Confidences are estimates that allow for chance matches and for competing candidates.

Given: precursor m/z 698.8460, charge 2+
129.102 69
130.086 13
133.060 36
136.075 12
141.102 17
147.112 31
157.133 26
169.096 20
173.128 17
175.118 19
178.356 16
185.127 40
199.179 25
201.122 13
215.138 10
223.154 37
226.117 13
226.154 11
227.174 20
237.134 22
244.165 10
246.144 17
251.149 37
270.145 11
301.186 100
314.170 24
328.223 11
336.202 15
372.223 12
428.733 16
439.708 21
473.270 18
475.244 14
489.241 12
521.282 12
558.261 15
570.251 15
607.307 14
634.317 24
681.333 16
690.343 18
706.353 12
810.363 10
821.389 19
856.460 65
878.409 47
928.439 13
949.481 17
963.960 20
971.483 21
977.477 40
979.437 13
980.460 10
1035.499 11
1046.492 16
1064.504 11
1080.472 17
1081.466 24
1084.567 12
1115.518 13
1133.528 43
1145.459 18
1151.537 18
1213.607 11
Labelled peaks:
| m/z | ion |
|---|---|
| 133.060 | y1 |
| 237.134 | b2 |
| 246.144 | y2 |
| 336.202 | b3 |
| 439.708 | b9(2+) |
| 489.241 | b10(2+) |
| 521.282 | b5 |
| 706.353 | b7 |
| 821.389 | b8 |
| 878.409 | b9 |
| 949.481 | a10 |
| 977.477 | b10 |
| 1046.492 | b11-H2O |
| 1064.504 | b11 |
| 1133.528 | b12-H2O |
| 1151.537 | b12 |
Putative peptide: VHVGQGQDGVSSIN
ID confidence: 99%
Precursor mass error: +2.3 ppm
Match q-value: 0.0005
Order not shown by the fragments: V1-H2, G4-Q5, G6-Q7

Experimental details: Species of origin: Arabidopsis thaliana. Sample conditions: material: whole seedlings; time: 11 days old. The proteins were cleaved with trypsin. Recorded with HCD fragmentation (instrument: Orbitrap Fusion Lumos).